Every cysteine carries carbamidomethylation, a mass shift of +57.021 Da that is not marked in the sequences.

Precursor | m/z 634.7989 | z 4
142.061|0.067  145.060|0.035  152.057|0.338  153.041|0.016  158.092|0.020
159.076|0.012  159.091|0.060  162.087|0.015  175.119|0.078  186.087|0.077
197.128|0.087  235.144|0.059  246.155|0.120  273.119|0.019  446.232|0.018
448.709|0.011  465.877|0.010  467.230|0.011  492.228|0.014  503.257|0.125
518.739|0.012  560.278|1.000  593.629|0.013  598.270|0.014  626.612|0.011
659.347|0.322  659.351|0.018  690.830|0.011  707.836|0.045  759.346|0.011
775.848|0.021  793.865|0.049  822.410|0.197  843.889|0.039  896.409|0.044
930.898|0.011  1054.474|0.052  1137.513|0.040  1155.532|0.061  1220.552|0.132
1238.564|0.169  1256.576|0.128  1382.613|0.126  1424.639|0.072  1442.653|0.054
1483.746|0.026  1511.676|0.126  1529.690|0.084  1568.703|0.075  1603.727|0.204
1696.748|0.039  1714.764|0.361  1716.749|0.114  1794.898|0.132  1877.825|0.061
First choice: (+26.02)-NNYRNAHSATTWSGQYVGGAEAR, probable
Calculated monoisotopic mass: 2535.1639 Da; Precursor error: +1.0 ppm; Intensity explained: 70%; Bonds covered: 16 of 22; Protein: Streptavidin (P22629); Protein positions: 105-127; Organism: Streptomyces avidinii
Identified fragments: 145.060 internal SG | 158.092 y1-17 | 159.076 internal SA | 159.091 imm W | 175.119 y1 | 186.087 internal NA | 246.155 y2 | 273.119 internal SGQ | 446.232 y4 | 448.709 b7^2+ | 492.228 b8^2+ | 503.257 y5 | 518.739 b9-18^2+ | 560.278 y6 | 626.612 b16^3+ | 659.347 y7 | 759.346 b6 | 793.865 b14^2+ | 822.410 y8 | 896.409 b7 | 930.898 b16-17^2+ | 1054.474 b9 | 1137.513 b10-18 | 1155.532 b10 | 1238.564 b11-18 | 1256.576 b11 | 1424.639 b12-18 | 1442.653 b12 | 1511.676 b13-18 | 1529.690 b13 | 1568.703 b14-18 | 1696.748 b15-18 | 1714.764 b15 | 1877.825 b16

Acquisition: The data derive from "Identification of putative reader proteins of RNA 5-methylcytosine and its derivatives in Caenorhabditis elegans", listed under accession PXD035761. Taxonomy: Caenorhabditis elegans. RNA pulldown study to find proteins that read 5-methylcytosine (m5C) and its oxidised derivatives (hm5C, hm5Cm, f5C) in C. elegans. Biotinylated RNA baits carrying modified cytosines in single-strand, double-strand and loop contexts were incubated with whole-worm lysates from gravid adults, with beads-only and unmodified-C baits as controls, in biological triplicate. Sample conditions: material: whole worm lysate, RNA bait pulldown; time: gravid adult; medium: NGM plates with E. coli HB101. Enzyme used for proteolysis: trypsin. Data acquired on Q Exactive. Note that fragments of known charge are reported as if singly charged.